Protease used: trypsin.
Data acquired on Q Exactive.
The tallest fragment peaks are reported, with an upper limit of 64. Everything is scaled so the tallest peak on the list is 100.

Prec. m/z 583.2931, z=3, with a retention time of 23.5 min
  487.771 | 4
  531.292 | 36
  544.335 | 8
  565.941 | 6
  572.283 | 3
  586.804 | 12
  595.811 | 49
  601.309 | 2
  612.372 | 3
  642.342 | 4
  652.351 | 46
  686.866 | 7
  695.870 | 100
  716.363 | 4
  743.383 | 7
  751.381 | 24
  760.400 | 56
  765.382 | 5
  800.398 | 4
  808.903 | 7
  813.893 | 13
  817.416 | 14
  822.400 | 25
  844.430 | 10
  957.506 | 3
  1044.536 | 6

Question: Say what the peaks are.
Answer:
y4 544.34
y6 760.40
y8(2+) 487.77
y9(2+) 531.29
y10(2+) 595.81
y11(2+) 652.35
y12(2+) 695.87
y14(2+) 817.42
y5-NH3 642.34
y6-NH3 743.38
y7-NH3 844.43
y8-NH3 957.51
y9-NH3 1044.54
y10-H2O(2+) 586.80
y12-H2O(2+) 686.87
y13-H2O(2+) 751.38
y14-NH3(2+) 808.90

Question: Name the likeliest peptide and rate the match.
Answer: NNESLESLTTDNVRR (0.99)

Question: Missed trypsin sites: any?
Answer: 1 skipped, after R14.